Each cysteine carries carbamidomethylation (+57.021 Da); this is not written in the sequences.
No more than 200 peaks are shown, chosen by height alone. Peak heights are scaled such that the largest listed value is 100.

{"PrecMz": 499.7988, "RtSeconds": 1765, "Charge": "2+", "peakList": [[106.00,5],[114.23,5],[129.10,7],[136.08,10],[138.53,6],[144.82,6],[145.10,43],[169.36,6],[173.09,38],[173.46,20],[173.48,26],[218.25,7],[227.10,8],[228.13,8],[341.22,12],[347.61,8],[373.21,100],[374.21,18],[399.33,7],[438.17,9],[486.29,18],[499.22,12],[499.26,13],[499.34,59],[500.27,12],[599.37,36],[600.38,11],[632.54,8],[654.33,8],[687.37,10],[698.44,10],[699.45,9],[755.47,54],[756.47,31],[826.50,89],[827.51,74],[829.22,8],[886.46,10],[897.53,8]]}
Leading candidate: TAAGVLLPEK
Confidence: secure, 99%
Chemical formula: C45H79N11O14
Theoretical neutral mass: 997.5808 Da
Mass error: +2.3 ppm
Share of listed intensity explained: 69%
Backbone bonds with an ion: 7 of 9
Source protein: Hsp10-like protein (hsp10, B6JYM1)
Organism: Schizosaccharomyces japonicus
Precursor neutral mass: 997.583 Da
Peak assignments: 373.21 [y3]; 486.29 [y4]; 599.37 [y5]; 698.44 [y6]; 755.47 [y7]; 826.50 [y8]; 897.53 [y9]; 173.09 [b2]; 129.10 [y1-H2O]; 145.10 [a2]; 227.10 [PE internal]; 228.13 [AGV internal]; 341.22 [AGVL internal]; 374.21 [y3 isotope]; 600.38 [y5 isotope]; 699.45 [y6 isotope]; 756.47 [y7 isotope]; 827.51 [y8 isotope]

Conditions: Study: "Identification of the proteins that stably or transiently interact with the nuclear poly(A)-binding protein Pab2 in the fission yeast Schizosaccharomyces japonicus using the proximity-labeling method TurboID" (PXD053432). Sample organism: Schizosaccharomyces japonicus. Recorded for this sample: material: vegetative cells; genotype: Pab2-TurboID fusion; treatment: bait: Pab2-TurboID proximity labeling; extract: streptavidin enrichment of biotinylated proteins. Peptides were generated by digestion with trypsin. Fragmentation by HCD; spectra measured on Orbitrap Fusion.